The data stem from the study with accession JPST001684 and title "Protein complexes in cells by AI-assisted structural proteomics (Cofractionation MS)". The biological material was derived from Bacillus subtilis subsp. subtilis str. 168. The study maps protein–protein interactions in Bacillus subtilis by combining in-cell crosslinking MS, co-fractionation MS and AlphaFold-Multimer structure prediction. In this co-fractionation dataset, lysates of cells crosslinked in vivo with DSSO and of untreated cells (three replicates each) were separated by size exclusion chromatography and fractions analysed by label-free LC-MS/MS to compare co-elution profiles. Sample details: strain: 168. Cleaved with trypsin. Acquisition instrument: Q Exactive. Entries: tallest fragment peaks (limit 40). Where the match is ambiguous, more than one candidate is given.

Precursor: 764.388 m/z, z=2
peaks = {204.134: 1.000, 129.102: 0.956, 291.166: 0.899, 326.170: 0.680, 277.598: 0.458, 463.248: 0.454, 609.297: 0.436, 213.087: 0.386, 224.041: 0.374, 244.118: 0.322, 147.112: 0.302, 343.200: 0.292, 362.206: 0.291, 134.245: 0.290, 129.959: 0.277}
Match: ETLQHLLDDTASGK (90%)
Calculated monoisotopic mass: 1526.7577 Da | Bond coverage: 6 of 13 | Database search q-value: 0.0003 | From protein: Methionine import ATP-binding protein MetN (metN, O32169) | Residues: 252-265 | Organism: Bacillus subtilis
Identified fragments: 129.102 [y_1-H2O]; 147.112 [y_1]; 204.134 [y_2]; 213.087 [b_2-H2O]; 291.166 [y_3]; 326.170 [b_3-H2O]; 362.206 [y_4]; 463.248 [y_5]; 609.297 [b_5]